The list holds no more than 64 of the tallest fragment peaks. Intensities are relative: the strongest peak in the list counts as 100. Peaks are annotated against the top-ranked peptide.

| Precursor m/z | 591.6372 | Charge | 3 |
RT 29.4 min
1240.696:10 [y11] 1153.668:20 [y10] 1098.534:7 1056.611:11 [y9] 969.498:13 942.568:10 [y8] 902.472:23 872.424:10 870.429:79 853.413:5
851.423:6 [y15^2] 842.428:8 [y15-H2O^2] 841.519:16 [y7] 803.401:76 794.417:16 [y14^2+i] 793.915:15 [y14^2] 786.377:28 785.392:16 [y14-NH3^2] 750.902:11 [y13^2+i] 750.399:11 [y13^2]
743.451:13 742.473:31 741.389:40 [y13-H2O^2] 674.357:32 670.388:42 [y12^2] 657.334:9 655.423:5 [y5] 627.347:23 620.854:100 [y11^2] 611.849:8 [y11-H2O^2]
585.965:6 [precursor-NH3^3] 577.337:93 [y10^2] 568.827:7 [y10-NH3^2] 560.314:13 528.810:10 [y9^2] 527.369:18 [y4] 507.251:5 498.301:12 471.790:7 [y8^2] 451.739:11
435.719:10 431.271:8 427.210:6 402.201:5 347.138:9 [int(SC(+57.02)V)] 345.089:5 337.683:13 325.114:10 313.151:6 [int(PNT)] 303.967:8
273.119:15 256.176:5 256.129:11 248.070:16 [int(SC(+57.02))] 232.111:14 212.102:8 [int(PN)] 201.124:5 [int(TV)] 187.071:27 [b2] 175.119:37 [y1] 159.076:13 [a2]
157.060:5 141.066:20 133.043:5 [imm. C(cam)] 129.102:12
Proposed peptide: ADSC(+57.02)VSPNTVSQPLK(+14.02)R
Probability correct: 85%
Modifications: carbamidomethylation on C4 and methylation on K15 | Formula: C73H125N23O26S | Monoisotopic mass: 1771.8887 Da | Share of listed intensity explained: 53% | Backbone bonds with an ion: 12 of 15 | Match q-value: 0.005 | Taxon: Mus musculus
Another precursor seems to contribute: VRELENEVENEQKR (3+, m/z 591.30): b2 (256.176), y3 (431.271), b4 (498.301), y4 (560.314), b5 (627.347), y5 (674.357), y6 (803.401), b7 (870.429), y7 (902.472), b8 (969.498), b9 (1098.534)

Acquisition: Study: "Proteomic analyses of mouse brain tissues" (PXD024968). This sample is of Mus musculus origin. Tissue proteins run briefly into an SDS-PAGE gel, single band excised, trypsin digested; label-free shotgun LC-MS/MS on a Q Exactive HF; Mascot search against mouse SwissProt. The digestion used trypsin. How were the spectra acquired? On Q Exactive HF, using HCD.